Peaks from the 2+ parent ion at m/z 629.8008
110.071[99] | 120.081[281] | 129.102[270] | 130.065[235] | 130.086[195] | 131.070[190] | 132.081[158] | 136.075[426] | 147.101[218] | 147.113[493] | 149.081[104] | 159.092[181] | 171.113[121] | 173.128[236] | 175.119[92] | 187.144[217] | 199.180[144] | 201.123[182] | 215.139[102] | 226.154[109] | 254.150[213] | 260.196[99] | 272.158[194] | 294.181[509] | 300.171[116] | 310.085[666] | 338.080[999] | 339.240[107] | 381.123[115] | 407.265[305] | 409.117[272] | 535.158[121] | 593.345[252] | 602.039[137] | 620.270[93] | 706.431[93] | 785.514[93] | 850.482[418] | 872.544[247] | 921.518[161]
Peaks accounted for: 120.081 -> immonium F, 129.102 -> y1-H2O, 130.086 -> y1-NH3, 147.113 -> y1, 159.092 -> immonium W, 173.128 -> int SL-CO, 201.123 -> int SL, 294.181 -> y2, 300.171 -> int LW, 310.085 -> a2, 338.080 -> b2, 381.123 -> a3, 407.265 -> y3, 409.117 -> b3, 535.158 -> b5-H2O, 593.345 -> y4, 706.431 -> y5, 850.482 -> y7, 921.518 -> y8
Call: C(+47.98)WAGSLWLFK, good
Chemical formula: C60H83N13O15S; Share of listed intensity explained: 63%; Bonds covered: 7 of 9; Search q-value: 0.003; Protein: Methylosome protein WDR77 (WDR77, Q9BQA1); Position in protein: 53-62; Protein's organism: Homo sapiens; Stretches of unproven order: C1-W2, G4-S5

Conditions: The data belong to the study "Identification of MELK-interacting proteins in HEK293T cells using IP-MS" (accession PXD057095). Organism(s): Homo sapiens. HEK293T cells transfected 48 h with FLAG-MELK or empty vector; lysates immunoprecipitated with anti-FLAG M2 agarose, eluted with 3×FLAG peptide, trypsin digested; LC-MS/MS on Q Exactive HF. Sample details: strain: HEK293T; material: cell lysate; extract: anti-FLAG immunoprecipitate, 3×FLAG peptide eluate; time: 48 h after transfection. The digest was prepared with trypsin. Recorded with HCD fragmentation (instrument: Q Exactive HF).